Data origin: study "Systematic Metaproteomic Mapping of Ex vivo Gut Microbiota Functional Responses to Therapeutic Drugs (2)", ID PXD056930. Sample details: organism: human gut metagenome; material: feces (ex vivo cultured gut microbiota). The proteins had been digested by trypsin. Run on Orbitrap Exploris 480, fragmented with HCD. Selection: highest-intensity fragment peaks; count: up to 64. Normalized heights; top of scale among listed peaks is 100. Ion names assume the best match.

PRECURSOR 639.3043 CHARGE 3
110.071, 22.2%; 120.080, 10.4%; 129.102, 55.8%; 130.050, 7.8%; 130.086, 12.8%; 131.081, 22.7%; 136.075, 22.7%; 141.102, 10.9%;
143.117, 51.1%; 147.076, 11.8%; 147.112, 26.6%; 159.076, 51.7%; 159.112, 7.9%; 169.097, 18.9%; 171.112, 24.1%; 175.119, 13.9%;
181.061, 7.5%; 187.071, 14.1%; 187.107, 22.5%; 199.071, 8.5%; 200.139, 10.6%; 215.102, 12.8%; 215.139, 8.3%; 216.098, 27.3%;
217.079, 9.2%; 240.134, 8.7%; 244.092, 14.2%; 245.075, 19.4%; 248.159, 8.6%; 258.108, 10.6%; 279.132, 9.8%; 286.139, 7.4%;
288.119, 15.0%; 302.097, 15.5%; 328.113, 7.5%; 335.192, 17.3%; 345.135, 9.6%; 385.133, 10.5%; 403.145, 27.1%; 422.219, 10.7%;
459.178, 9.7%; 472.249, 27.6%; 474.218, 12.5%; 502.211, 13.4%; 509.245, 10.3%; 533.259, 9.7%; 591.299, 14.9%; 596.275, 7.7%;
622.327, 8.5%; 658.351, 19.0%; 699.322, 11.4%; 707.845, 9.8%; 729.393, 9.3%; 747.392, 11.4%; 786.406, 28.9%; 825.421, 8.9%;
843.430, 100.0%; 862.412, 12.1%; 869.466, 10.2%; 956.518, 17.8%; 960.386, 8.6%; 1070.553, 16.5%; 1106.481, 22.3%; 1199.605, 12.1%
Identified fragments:
imm. H	110.071
y1-H2O	129.102
y1-NH3	130.086
a2	131.081
int LG-CO	143.117
y1	147.112
b2	159.076
int VS-CO	159.112
int VS-H2O	169.097
int LG	171.112
int GE	187.071
int VS	187.107
int DV	215.102
int SQ	216.098
int ED-CO	217.079
int EN	244.092
int ED	245.075
y2	248.159
int QE	258.108
b3	288.119
int GED	302.097
y3	335.192
b4-H2O	385.133
b4	403.145
y9++	422.219
y4	472.249
a5	474.218
b5	502.211
y12-H2O++	591.299
y6	658.351
y14++	707.845
y7	729.393
y8	786.406
y9-H2O	825.421
y9	843.430
y10	956.518
b9	960.386
y11	1070.553
y12	1199.605
Candidate sequences:
#1 TGEDVSQENLGGASVHSTK - 99%
Modifications: none
Molecular formula: C77H126N24O33
Precursor mass error: -0.4 ppm
Bond coverage: 15 of 18
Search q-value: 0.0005
Measured neutral mass: 1914.891 Da